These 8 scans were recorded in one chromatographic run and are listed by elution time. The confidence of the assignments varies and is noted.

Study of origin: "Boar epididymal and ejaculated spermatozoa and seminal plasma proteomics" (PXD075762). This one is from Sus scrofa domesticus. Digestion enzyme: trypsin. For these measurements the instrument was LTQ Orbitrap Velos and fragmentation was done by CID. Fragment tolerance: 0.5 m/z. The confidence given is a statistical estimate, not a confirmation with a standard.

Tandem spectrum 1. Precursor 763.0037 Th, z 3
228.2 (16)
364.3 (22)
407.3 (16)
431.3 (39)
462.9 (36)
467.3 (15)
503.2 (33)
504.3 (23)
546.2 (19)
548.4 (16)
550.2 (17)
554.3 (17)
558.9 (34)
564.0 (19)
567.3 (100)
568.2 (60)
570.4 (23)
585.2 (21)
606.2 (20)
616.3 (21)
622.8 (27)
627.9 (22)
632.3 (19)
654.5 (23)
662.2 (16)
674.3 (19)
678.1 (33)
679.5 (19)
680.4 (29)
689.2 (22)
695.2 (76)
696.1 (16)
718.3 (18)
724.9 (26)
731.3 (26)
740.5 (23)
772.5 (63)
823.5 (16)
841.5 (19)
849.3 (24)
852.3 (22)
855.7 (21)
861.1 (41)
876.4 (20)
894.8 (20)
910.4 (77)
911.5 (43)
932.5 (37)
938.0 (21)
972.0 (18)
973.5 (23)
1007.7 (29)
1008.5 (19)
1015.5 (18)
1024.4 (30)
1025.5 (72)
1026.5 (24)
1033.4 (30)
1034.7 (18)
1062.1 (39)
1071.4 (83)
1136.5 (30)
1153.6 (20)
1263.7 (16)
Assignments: [(407.3, "y3 +M[Oxidation]LK"), (567.3, "y4 +C[Carbamidomethyl]"), (695.2, "y5 +Q"), (823.5, "y6 +Q"), (910.4, "y7 +S"), (1025.5, "y8 +N[Deamidated]"), (1153.6, "y9 +Q"), (627.9, "y10^2 +T"), (678.1, "y11^2 +T"), (1007.7, "y17^2"), (616.3, "b5"), (772.5, "b7 +GV"), (932.5, "b8 +C[Carbamidomethyl]"), (1033.4, "b9 +T"), (689.2, "b12^2 +TQN[Deamidated]"), (861.1, "b15^2 +SQQ"), (1071.4, "b18^2 +C[Carbamidomethyl]M[Oxidation]L"), (550.2, "y4-NH3"), (1008.5, "y8-NH3"), (1015.5, "b9-H2O"), (558.9, "b10-H2O^2"), (622.8, "b11-H2O^2"), (680.4, "b12-H2O^2"), (1062.1, "b18-H2O^2"), (696.1, "y5+i"), (911.5, "y7+i"), (1026.5, "y8+i")]
Best match: C[Carbamidomethyl]LRGEGVC[Carbamidomethyl]TTQN[Deamidated]SQQC[Carbamidomethyl]M[Oxidation]LK
Probability: 0.75
Competing matches: C[Carbamidomethyl]LRGEGVC[Carbamidomethyl]TTQ[Deamidated]NSQQC[Carbamidomethyl]M[Oxidation]LK, probability 0.20
Localization is not certain.
Organism: Sus scrofa

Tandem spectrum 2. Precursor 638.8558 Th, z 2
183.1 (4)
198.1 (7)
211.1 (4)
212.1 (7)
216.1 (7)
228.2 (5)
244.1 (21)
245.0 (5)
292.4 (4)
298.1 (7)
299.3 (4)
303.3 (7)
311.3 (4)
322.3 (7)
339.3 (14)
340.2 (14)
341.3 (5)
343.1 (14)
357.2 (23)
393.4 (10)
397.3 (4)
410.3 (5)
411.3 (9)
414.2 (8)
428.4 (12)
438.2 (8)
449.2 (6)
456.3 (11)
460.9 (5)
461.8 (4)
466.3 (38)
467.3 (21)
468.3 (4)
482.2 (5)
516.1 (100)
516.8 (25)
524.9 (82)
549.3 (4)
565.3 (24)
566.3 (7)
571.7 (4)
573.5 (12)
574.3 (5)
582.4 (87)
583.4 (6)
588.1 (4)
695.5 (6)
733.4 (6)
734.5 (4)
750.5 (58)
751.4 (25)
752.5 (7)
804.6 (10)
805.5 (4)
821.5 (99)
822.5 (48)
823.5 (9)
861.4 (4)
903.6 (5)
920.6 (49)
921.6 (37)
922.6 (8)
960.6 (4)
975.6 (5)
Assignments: [(303.3, "y2 +KR"), (466.3, "y3 +Y"), (565.3, "y4 +V"), (750.5, "y6 +NA"), (821.5, "y7 +A"), (411.3, "y7^2"), (920.6, "y8 +V"), (460.9, "y8^2"), (582.4, "y10^2 +NQ[Deamidated]"), (228.2, "b2 +LN"), (357.2, "b3 +Q[Deamidated]"), (456.3, "b4 +V"), (449.2, "y3-NH3"), (733.4, "y6-NH3"), (804.6, "y7-NH3"), (903.6, "y8-NH3"), (211.1, "b2-NH3"), (339.3, "b3-H2O"), (438.2, "b4-H2O"), (428.4, "a4"), (566.3, "y4+i"), (751.4, "y6+i"), (805.5, "y7-NH3+i"), (822.5, "y7+i")]
Best match: LNQ[Deamidated]VANAVYKR
Probability: 0.55
Competing matches: LN[Deamidated]QVANAVYKR, probability 0.45
Localization is not certain.

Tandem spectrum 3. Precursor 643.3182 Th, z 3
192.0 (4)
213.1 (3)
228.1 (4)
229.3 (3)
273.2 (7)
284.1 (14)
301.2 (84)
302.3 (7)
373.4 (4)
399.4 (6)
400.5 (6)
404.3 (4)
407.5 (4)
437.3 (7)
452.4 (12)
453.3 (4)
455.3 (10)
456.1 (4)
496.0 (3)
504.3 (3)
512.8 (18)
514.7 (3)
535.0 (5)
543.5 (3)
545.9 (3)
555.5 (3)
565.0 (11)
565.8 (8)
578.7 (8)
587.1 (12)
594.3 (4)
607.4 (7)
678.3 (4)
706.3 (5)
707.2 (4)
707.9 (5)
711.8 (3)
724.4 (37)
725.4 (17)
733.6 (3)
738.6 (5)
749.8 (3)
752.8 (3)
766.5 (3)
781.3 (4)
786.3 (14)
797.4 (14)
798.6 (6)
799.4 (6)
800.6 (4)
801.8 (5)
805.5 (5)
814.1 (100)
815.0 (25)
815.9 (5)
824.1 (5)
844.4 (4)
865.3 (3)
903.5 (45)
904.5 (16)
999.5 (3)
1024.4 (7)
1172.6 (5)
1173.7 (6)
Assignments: [(607.4, "y5"), (678.3, "y6 +A"), (903.5, "y8 +PQ"), (452.4, "y8^2"), (1172.6, "y11 +PGD"), (587.1, "y11^2"), (707.9, "y13^2 +KN"), (814.1, "y15^2 +PD"), (301.2, "b2 +YH"), (455.3, "b8^2"), (512.8, "b9^2 +D"), (284.1, "b2-NH3"), (273.2, "a2"), (904.5, "y8+i")]
Best match: YHPDKNPGDPQAAEIFK picked at isotope +1
Probability: 0.99
Competing matches: none
Calculated mass: 1925.9272 Da
Backbone bonds with an ion: 7 of 16

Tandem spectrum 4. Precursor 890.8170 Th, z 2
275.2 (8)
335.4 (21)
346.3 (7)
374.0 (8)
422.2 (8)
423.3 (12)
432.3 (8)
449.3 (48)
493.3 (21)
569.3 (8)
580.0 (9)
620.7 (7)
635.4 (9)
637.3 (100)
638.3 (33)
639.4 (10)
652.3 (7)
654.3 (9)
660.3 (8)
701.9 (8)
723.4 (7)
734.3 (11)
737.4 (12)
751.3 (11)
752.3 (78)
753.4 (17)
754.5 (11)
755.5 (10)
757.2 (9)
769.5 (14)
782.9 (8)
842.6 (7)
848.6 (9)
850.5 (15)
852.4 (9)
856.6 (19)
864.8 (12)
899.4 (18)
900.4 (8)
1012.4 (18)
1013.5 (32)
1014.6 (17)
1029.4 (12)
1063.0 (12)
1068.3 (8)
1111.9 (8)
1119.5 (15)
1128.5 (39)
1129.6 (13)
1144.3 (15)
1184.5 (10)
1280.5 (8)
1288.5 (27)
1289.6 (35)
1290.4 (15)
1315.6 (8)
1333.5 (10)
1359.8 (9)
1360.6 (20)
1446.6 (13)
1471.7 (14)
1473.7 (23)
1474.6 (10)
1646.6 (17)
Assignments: [(449.3, "y3 +NC[Carbamidomethyl]R"), (637.3, "y5 +GM"), (752.3, "y6 +N[Deamidated]"), (899.4, "y7 +F"), (1013.5, "y8 +N"), (1128.5, "y9 +D"), (1288.5, "y10 +C[Carbamidomethyl]"), (1473.7, "y12 +NA"), (737.4, "y12^2"), (422.2, "b3 +FC[Carbamidomethyl]N"), (493.3, "b4 +A"), (1029.4, "b8"), (1144.3, "b9 +N[Deamidated]"), (1446.6, "b12 +GMN"), (432.3, "y3-NH3"), (734.3, "y6-H2O"), (635.4, "b5-H2O"), (751.3, "b6-NH3"), (1012.4, "b8-NH3"), (1184.5, "b10-NH3"), (638.3, "y5+i"), (753.4, "y6+i"), (900.4, "y7+i"), (1014.6, "y8+i"), (1129.6, "y9+i"), (1474.6, "y12+i")]
Best match: FC[Carbamidomethyl]NAC[Carbamidomethyl]DNFN[Deamidated]GMNC[Carbamidomethyl]R
Probability: 0.98
Competing matches: none
Calculated mass: 1779.6222 Da
Precursor error: -1.5 ppm
Backbone bonds with an ion: 10 of 13

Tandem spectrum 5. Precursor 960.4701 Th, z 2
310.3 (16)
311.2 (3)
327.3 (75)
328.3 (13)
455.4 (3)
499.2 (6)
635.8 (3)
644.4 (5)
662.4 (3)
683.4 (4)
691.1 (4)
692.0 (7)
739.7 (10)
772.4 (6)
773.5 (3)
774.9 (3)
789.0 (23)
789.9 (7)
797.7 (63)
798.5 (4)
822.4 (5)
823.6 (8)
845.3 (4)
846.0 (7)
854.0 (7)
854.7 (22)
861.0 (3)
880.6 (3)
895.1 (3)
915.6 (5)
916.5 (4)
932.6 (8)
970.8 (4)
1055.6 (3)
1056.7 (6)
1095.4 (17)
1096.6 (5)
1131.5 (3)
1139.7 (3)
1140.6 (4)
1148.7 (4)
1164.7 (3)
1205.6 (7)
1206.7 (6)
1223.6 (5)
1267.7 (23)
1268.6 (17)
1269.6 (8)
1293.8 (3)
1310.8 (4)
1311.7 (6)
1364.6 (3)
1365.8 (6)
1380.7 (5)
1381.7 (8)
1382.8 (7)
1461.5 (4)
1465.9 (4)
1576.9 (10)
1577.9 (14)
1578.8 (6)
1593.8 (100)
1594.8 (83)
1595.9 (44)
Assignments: [(455.4, "y4"), (772.4, "y7 +GPY"), (932.6, "y8 +C[Carbamidomethyl]"), (1095.4, "y9 +Y"), (1223.6, "y10 +K"), (1381.7, "y12 +AS"), (1593.8, "y14 +PD"), (854.0, "y15^2 +I"), (1148.7, "b10"), (1205.6, "b11 +G"), (1364.6, "y12-NH3"), (1131.5, "b10-NH3"), (310.3, "b3-NH3 or y3-NH3"), (327.3, "b3 or y3"), (797.7, "y14^2 or b14^2"), (773.5, "y7+i"), (1096.6, "y9+i"), (1206.7, "b11+i"), (1382.8, "y12+i"), (1594.8, "y14+i")]
Best match: NVIPDASKYC[Carbamidomethyl]GPYKPPN
Probability: 0.99
Competing matches: none
Calculated mass: 1918.9247 Da
Precursor error: +0.5 ppm
Backbone bonds with an ion: 9 of 16

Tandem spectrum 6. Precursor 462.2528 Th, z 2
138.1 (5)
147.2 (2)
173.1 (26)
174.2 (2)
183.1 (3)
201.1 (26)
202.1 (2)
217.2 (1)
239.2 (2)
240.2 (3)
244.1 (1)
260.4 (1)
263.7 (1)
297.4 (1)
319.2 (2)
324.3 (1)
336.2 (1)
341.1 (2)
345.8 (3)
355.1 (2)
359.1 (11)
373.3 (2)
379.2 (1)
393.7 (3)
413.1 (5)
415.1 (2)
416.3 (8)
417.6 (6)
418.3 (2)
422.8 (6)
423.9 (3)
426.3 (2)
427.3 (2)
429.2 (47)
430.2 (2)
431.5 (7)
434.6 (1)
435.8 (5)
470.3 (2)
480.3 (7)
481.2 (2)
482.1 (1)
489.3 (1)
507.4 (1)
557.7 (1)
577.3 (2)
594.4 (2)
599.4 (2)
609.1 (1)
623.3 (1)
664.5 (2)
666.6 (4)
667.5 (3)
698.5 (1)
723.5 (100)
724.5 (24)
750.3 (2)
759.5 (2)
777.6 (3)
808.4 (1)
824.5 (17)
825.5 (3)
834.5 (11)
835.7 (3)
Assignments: [(480.3, "y4"), (666.6, "y5 +W"), (723.5, "y6 +G"), (824.5, "y7 +T"), (201.1, "b2 +VT"), (664.5, "b6"), (777.6, "b7 +L"), (183.1, "b2-H2O"), (240.2, "b3-H2O"), (426.3, "b4-H2O"), (173.1, "a2"), (416.3, "a4"), (481.2, "y4+i"), (724.5, "y6+i"), (825.5, "y7+i")]
Best match: VTGWGYLK
Probability: 0.99
Competing matches: none
Calculated mass: 922.4913 Da
Precursor error: -0.2 ppm
Backbone bonds with an ion: 6 of 7

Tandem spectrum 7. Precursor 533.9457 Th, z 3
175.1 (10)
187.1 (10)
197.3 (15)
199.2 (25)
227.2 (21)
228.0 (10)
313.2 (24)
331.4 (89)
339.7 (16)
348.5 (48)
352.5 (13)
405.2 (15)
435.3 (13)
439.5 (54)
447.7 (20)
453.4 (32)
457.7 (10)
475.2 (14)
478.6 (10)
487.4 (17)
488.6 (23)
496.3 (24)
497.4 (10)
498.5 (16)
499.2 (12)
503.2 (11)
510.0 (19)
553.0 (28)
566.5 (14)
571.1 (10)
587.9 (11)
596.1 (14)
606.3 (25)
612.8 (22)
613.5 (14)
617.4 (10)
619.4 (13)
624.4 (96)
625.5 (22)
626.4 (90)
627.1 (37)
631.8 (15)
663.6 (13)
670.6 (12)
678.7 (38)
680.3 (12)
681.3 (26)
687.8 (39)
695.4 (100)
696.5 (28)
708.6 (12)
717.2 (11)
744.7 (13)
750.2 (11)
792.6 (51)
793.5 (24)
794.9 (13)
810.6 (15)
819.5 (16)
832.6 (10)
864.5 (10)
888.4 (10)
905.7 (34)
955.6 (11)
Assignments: [(496.3, "y3 +M[Oxidation]W[Oxidation]K"), (624.4, "y4 +Q"), (695.4, "y5 +A"), (348.5, "y5^2"), (687.8, "y11^2"), (227.2, "b2 +LI"), (792.6, "b7"), (905.7, "b8 +L"), (453.4, "b8^2"), (553.0, "b10^2 +AQ"), (626.4, "b11^2 +M[Oxidation]"), (331.4, "y2-H2O"), (497.4, "y3+i"), (625.5, "y4+i"), (696.5, "y5+i"), (793.5, "b7+i")]
Best match: LIIHADELAQM[Oxidation]W[Oxidation]K
Probability: 0.70
Competing matches: none

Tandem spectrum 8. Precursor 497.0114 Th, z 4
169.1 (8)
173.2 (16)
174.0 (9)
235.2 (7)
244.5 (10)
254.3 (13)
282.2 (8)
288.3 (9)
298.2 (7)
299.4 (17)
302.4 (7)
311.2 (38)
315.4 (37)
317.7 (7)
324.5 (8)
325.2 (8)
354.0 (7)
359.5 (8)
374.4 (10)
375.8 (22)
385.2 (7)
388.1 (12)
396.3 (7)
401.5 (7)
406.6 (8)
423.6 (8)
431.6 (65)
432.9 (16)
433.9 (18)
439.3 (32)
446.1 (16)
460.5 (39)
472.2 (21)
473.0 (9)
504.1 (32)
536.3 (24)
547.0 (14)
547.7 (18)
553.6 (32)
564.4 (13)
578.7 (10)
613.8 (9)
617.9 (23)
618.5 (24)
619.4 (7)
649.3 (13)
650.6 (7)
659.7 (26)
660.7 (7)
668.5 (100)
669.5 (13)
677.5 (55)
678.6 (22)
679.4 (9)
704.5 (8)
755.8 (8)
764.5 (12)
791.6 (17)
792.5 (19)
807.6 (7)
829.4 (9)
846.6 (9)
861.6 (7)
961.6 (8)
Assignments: [(578.7, "y4"), (553.6, "y9^2"), (617.9, "y10^2 +E"), (668.5, "y11^2 +T"), (311.2, "b2 +M[Oxidation]Y"), (439.3, "b3 +Q"), (536.3, "b4 +P"), (649.3, "b5 +L"), (431.6, "y3 or y7^2")]
Best match: M[Oxidation]YQPLTEDEIGLFKRK picked at isotope +1
Probability: 0.98
Competing matches: none
Calculated mass: 1983.0135 Da
Backbone bonds with an ion: 7 of 15